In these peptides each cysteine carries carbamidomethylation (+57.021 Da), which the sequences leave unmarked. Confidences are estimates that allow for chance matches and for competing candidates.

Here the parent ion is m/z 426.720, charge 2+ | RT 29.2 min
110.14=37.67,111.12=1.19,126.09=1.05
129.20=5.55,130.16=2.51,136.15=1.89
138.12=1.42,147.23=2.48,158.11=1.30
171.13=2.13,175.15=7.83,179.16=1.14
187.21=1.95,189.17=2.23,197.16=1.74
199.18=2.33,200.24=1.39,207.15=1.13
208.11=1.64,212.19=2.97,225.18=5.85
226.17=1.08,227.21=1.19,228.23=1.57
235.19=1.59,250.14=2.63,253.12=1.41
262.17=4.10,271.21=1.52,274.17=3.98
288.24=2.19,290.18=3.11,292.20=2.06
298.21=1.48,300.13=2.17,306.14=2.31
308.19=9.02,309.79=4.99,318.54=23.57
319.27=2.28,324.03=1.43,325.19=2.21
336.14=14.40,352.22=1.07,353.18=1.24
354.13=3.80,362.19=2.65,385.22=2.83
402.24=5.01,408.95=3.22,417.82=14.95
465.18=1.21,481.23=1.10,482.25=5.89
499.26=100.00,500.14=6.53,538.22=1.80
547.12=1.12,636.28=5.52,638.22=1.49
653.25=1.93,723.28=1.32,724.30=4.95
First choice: ESHPNLR
Probability: 0.99
Formula: C35H57N13O12; Share of listed intensity explained: 70%; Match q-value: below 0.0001; Source protein: Putative radical SAM superfamily protein 2 (SPN3US_0164, G5DEQ7); Protein positions: 51-57; Species: Salmonella phage
Interpreted peaks: 175.15 = y1, 288.24 = y2, 402.24 = y3, 499.26 = y4, 250.14 = y4++, 636.28 = y5, 318.54 = y5++, 362.19 = y6++, 354.13 = b3, 385.22 = y3-NH3, 482.25 = y4-NH3, 199.18 = b2-H2O, 336.14 = b3-H2O, 189.17 = a2, 417.82 = precursor-H2O++, 110.14 = H immonium, 500.14 = y4 isotope

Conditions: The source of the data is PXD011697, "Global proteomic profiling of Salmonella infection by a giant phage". Sample origin: Salmonella phage SPN3US. Experimental condition: material: cells; medium: M9CA medium with glucose. Digestion protease: trypsin. Instrument used: Orbitrap Fusion Lumos. The fragment scans are low resolution (about ±0.5 m/z).